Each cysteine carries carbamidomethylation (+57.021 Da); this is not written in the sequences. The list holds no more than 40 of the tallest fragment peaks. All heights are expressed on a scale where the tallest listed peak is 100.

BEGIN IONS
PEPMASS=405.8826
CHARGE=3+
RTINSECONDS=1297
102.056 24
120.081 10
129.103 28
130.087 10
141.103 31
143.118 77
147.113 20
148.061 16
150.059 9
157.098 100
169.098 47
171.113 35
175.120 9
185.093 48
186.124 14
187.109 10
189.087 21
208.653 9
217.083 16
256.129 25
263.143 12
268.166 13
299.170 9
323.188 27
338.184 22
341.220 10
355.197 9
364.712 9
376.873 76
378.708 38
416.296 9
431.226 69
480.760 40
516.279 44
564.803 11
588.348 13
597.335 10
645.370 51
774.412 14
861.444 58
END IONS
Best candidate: SPAVSEGGDRLK (prob. 99%)
Chemical formula: C50H86N16O19; Calculated mass: 1214.6255 Da; Mass error: +0.4 ppm; Intensity explained: 88%; Cleavages seen: 9 of 11; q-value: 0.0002; Source protein: Uncharacterized protein (AXG93_1278s1120, A0A176WS35); Protein's organism: Marchantia polymorpha; Precursor neutral mass: 1214.626 Da
Matched peaks:
| m/z | ion |
|---|---|
| 147.113 | y1 |
| 416.296 | y3 |
| 208.653 | y3(2+) |
| 588.348 | y5 |
| 645.370 | y6 |
| 323.188 | y6(2+) |
| 774.412 | y7 |
| 861.444 | y8 |
| 431.226 | y8(2+) |
| 480.760 | y9(2+) |
| 516.279 | y10(2+) |
| 564.803 | y11(2+) |
| 376.873 | y11(3+) |
| 185.093 | b2 |
| 256.129 | b3 |
| 355.197 | b4 |
| 129.103 | y1-H2O |
| 130.087 | y1-NH3 |
| 378.708 | y7-H2O(2+) |
| 157.098 | a2 |
| 141.103 | PA-CO internal |
| 143.118 | AV-CO internal |
| 169.098 | PA internal |
| 171.113 | AV internal |
| 187.109 | VS internal |
| 189.087 | SE-CO internal |
| 217.083 | SE internal |
| 268.166 | PAV internal |
| 102.056 | immonium E |

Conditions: The sample under study is from Marchantia polymorpha. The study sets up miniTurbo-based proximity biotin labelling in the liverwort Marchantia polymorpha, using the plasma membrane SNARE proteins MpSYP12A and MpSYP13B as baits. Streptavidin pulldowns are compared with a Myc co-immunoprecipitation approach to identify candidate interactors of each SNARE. Proteolysis was carried out with trypsin. Fragment spectra were generated by HCD and measured on Q Exactive.